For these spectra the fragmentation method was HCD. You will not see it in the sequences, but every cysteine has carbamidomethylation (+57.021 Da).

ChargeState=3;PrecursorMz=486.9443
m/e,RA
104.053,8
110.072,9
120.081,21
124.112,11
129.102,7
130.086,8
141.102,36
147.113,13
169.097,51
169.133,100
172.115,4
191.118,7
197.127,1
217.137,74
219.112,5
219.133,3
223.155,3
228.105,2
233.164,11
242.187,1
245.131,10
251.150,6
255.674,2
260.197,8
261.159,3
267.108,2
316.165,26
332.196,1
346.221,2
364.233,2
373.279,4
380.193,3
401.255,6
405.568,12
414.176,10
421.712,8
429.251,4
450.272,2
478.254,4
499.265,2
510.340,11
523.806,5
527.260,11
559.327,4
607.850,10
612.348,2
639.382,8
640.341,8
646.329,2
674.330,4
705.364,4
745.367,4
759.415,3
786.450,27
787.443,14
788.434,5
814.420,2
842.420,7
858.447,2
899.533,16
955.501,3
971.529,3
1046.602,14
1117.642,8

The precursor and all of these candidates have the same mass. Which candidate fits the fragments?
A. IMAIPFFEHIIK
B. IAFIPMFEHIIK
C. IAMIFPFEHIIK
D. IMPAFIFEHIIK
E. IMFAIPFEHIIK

It's D: IMPAFIFEHIIK. Compare the matched b and y ions: 11 for A, 8 for B, 9 for C, 15 for D and 9 for E.

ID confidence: very strong
Fragment annotation:
104.05 → immonium M
110.07 → immonium H
120.08 → immonium F
129.10 → y1-H2O+
130.09 → y1-NH3+
147.11 → y1+
217.14 → a2+
242.19 → y2-H2O+
245.13 → b2+
255.67 → y4++
260.20 → y2+
316.17 → internal PAF
332.20 → internal AFI
364.23 → internal HII
373.28 → y3+
380.19 → internal EHI
405.57 → y10+++
414.18 → internal FEH
429.25 → internal PAFI
450.27 → y7++
510.34 → y4+
523.81 → y8++
527.26 → internal IFEH
559.33 → y9++
607.85 → y10++
639.38 → y5+
705.36 → internal PAFIFE
786.45 → y6+
899.53 → y7+
1046.60 → y8+
1117.64 → y9+